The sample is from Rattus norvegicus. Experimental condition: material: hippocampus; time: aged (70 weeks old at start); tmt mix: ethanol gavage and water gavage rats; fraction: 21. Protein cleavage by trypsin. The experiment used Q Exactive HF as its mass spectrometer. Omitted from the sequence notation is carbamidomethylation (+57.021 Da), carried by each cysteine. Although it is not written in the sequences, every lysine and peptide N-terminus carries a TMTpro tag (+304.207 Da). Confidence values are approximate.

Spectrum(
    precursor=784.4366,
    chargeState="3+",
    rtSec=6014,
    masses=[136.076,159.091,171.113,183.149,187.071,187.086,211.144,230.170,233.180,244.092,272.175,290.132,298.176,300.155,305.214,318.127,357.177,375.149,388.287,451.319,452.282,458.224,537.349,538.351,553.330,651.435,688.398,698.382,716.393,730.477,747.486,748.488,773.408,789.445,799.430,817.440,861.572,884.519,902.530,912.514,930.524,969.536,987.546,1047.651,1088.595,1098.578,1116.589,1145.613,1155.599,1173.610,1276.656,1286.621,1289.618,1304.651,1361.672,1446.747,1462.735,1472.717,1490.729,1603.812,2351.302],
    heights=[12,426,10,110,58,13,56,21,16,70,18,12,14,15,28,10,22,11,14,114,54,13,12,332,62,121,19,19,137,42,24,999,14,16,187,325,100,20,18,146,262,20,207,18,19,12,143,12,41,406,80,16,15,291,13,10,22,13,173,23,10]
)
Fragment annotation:
451.319	y1
538.351	y2
651.435	y3
748.488	y4
861.572	y5
1047.651	y6
452.282	b1
553.330	b2
716.393	b3
817.440	b4
930.524	b5
987.546	b6
1116.589	b7
1173.610	b8
1304.651	b9
1490.729	b10
1603.812	b11
730.477	y4-H2O
698.382	b3-H2O
799.430	b4-H2O
912.514	b5-H2O
969.536	b6-H2O
1098.578	b7-H2O
1155.599	b8-H2O
1472.717	b10-H2O
688.398	a3
789.445	a4
902.530	a5
1088.595	a7
1145.613	a8
1276.656	a9
1462.735	a10
2351.302	precursor
171.113	int LG
183.149	int LP-CO
187.071	int GE
211.144	int LP
244.092	int GEG
290.132	int MW-CO
298.176	int PLS
300.155	int LGE
318.127	int MW
357.177	int LGEG
375.149	int GMW
136.076	Y immonium
159.091	W immonium
305.214	tag ion
Candidate peptides: {"FTYTLGEGMWLPLSK": "very high, 99%"}
Modified residues: only the fixed ones
Monoisotopic mass: 2350.2892 Da
Bond coverage: 14 of 14
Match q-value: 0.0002
Order not shown by the fragments: none